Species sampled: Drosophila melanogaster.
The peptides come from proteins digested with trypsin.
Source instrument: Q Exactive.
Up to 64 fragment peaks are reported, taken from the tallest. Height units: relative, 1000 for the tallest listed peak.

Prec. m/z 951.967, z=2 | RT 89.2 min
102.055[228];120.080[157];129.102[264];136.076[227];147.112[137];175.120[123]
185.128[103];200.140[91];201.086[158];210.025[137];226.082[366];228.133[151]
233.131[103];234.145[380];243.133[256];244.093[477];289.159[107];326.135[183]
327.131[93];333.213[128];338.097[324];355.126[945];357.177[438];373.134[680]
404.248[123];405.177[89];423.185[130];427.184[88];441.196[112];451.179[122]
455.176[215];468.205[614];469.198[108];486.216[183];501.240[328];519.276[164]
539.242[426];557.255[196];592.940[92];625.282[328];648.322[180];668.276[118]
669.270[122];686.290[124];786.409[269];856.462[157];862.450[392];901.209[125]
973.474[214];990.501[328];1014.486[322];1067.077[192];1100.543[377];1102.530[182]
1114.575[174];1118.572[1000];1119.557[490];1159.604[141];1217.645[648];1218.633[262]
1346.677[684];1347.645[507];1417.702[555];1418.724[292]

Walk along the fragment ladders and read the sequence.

A precursor at m/z 951.967 with charge 2+ means a neutral mass of 1901.919 Da.

y ladder as read from the C-terminus, with water plus a proton (19.018) as the base:
y1 147.112: +128.094 = K
y2 234.145: +87.033 = S
y3 333.213: +99.068 = V
y4 404.248: +71.035 = A
y5 519.276: +115.028 = D
y6 648.322: +129.046 = E
y8 862.450: +214.128 = maybe L/I + T; order not shown
y9 990.501: +128.051 = Q
y10 1118.572: +128.071 = Q
y11 1217.645: +99.073 = V
y12 1346.677: +129.032 = E
y13 1417.702: +71.025 = A
End of the y ladder to MH+: 485.22 = a stretch of undetermined residues

b ions, from the N-terminus, starting at a proton (1.007):
b2 244.093: +243.086 = maybe D + Q, or E + N, or G + W; order not shown
b3 373.134: +129.041 = E
b4 486.216: +113.082 = L/I
b5 557.255: +71.039 = A
b6 686.290: +129.035 = E

Putting the steps together: <243.086>ELAEVQQ<214.128>EDAVSK. This is not a full sequence. Each L may be isoleucine.

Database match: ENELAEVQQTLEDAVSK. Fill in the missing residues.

Gap 243.086 -> EN (243.086)
Gap 214.128 -> TL (214.132)
The whole peptide comes to 1901.922 Da, against 1901.919 measured.

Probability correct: 0.99
Fragment matches: 1118.572 [y10], 355.126 [b3-H2O], 1346.677 [y12], 373.134 [b3], 1217.645 [y11], 468.205 [b4-H2O], 1417.702 [y13], 244.093 [b2], 357.177 [internal-NEL], 539.242 [b5-H2O], 862.450 [y8], 234.145 [y2], 1100.543 [y10-H2O], 226.082 [b2-H2O], 990.501 [y9], 129.102 [y1-H2O], 243.133 [internal-EL], 102.055 [a1], 973.474 [y9-NH3], 557.255 [b5], 486.216 [b4], 648.322 [y6], 519.276 [y5], 201.086 [internal-AE], 228.133 [internal-VQ], 147.112 [y1], 333.213 [y3], 686.290 [b6], 404.248 [y4], 669.270 [b6-NH3], 185.128 [internal-LA], 200.140 [internal-VQ-CO]